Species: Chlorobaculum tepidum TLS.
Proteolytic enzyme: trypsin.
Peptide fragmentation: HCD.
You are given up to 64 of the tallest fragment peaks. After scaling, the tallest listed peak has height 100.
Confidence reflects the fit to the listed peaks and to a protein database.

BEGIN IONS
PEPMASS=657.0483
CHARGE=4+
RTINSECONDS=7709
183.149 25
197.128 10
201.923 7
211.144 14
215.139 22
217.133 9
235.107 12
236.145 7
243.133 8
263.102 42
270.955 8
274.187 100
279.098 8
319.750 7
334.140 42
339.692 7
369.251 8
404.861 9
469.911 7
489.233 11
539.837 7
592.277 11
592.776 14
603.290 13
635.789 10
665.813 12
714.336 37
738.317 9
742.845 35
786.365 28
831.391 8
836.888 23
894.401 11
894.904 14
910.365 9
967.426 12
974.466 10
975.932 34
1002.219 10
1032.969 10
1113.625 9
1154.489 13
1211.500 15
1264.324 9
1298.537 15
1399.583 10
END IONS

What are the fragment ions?
274.19 = y2 | 592.28 = y10++ | 665.81 = y11++ | 714.34 = y12++ | 742.85 = y13++ | 786.37 = y14++ | 836.89 = y15++ | 894.40 = y16++ | 975.93 = y17++ | 263.10 = b2 | 334.14 = b3 | 967.43 = y17-NH3++ | 235.11 = a2 | 183.15 = internal PL-CO | 211.14 = internal PL | 279.10 = internal YD | 489.23 = internal PLYD | 592.78 = y10++ 13C | 894.90 = y16++ 13C

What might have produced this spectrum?
FDAMPLYDTSGPFGDAEREHDVR 0.99

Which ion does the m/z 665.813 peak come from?
For m/z 665.813, the assignment is y11++: the last 11 residues (FGDAEREHDVR), charge 2+.

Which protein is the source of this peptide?
Phosphomethylpyrimidine synthase (thiC, Q8KCH9), residues 50 to 72.

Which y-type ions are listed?
y2, y10, y11, y12, y13, y14, y15, y16 and y17.

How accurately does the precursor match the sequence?
The calculated m/z equals 657.0473; accordingly, the error equals +1.5 ppm.